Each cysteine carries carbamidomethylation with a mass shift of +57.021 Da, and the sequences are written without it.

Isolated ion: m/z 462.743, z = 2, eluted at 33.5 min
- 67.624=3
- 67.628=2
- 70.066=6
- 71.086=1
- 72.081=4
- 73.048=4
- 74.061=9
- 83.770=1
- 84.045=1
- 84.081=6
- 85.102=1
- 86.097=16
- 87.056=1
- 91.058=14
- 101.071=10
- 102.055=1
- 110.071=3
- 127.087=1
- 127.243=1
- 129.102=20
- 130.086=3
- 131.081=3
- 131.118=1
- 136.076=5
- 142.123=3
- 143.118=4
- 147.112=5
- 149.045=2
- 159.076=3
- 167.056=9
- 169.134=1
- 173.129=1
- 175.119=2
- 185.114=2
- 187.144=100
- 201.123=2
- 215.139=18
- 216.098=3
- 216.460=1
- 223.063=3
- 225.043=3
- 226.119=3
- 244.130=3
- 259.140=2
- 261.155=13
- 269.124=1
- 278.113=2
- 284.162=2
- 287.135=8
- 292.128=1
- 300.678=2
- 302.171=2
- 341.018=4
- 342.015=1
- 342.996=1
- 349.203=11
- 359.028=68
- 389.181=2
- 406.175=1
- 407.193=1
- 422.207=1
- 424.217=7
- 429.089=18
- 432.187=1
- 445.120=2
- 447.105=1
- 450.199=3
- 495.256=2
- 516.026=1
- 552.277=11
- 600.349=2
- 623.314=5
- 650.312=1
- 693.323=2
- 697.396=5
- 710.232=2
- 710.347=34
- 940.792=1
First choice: TLSAGAYNK (prob. 99%)
Modified residues: none
Formula: C40H65N11O14
Share of listed intensity explained: 57%
Bond coverage: 7 of 8
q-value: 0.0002
Peak identities:
- a1, 74.06
- imm. K-NH3, 84.08
- imm. L/I, 86.10
- imm. N, 87.06
- y1-H2O, 129.10
- y1-NH3, 130.09
- internal SA-CO, 131.08
- imm. Y, 136.08
- y1, 147.11
- internal SA, 159.08
- internal LS-CO, 173.13
- a2, 187.14
- internal LS, 201.12
- b2, 215.14
- internal SAG, 216.10
- y2-NH3, 244.13
- y2, 261.16
- internal YN, 278.11
- b3-H2O, 284.16
- internal SAGA, 287.14
- internal GAY, 292.13
- b3, 302.17
- internal GAYN, 406.18
- y3-NH3, 407.19
- y3, 424.22
- y4, 495.26
- y5, 552.28
- y6, 623.31
- y7-NH3, 693.32
- y7, 710.35

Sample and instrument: The sample derives from Arabidopsis thaliana. Recorded for this sample: material: flowers, immunoprecipitated. Digested with trypsin. The experiment used Q Exactive as its mass spectrometer.